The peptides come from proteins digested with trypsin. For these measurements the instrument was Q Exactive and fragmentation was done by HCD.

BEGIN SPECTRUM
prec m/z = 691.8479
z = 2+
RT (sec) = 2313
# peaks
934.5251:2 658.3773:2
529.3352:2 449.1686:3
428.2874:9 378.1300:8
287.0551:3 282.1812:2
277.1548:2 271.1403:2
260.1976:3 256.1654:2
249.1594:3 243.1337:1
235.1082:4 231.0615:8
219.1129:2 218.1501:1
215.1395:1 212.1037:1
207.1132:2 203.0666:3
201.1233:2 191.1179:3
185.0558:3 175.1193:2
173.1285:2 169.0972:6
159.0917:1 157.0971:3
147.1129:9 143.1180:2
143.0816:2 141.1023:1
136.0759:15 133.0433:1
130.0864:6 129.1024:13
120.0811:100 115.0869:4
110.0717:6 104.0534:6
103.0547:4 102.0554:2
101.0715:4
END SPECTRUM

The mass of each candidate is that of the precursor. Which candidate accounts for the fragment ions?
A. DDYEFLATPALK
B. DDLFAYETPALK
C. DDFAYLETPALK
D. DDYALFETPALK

Option C, DDFAYLETPALK. Totals of matched b and y ions: 5 for A, 6 for B, 9 for C and 6 for D.

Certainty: 99%
Ions assigned:
102.0554	imm. E
120.0811	imm. F
129.1024	y1-H2O
130.0864	y1-NH3
136.0759	imm. Y
141.1023	PA-CO internal
147.1129	y1
169.0972	PA internal
191.1179	FA-CO internal
203.0666	a2
207.1132	AY-CO internal
215.1395	LE-CO internal
219.1129	FA internal
231.0615	b2
235.1082	AY internal
243.1337	LE internal
249.1594	YL-CO internal
260.1976	y2
277.1548	YL internal
282.1812	PAL internal
378.1300	b3
428.2874	y4
449.1686	b4
529.3352	y5
658.3773	y6
934.5251	y8